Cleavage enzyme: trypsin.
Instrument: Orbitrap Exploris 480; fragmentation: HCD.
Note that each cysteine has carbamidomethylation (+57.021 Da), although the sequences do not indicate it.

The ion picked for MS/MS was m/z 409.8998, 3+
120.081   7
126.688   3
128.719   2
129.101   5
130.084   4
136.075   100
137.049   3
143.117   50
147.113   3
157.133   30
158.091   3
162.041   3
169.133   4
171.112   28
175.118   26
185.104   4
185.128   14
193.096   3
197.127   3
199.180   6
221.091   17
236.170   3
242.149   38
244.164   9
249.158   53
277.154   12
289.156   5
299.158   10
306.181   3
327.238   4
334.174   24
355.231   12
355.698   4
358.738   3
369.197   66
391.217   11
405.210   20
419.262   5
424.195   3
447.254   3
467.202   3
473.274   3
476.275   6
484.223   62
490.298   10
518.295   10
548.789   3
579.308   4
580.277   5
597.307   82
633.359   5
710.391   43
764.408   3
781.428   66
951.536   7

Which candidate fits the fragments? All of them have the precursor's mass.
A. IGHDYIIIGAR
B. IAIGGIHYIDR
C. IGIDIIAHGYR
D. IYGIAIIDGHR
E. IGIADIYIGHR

(D)
How many b and y ions match? 2 for A, 3 for B, 2 for C, 15 for D and 5 for E.

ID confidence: high, 99%
Annotation:
136.075: immonium Y
143.117: int GI-CO
157.133: int IA-CO
158.091: y1-NH3
171.112: int GI
175.118: y1
185.104: y3++
185.128: int IA
193.096: int YG-CO
221.091: int YG
242.149: int GIA
249.158: a2
277.154: b2
299.158: y5++
306.181: a3
334.174: b3
355.231: int GIAI
355.698: y6++
369.197: y3
391.217: y7++
405.210: int YGIA
419.262: a4
447.254: b4
467.202: y4-NH3
484.223: y4
490.298: a5
518.295: b5
580.277: y5-NH3
597.307: y5
710.391: y6
764.408: y7-NH3
781.428: y7
951.536: y9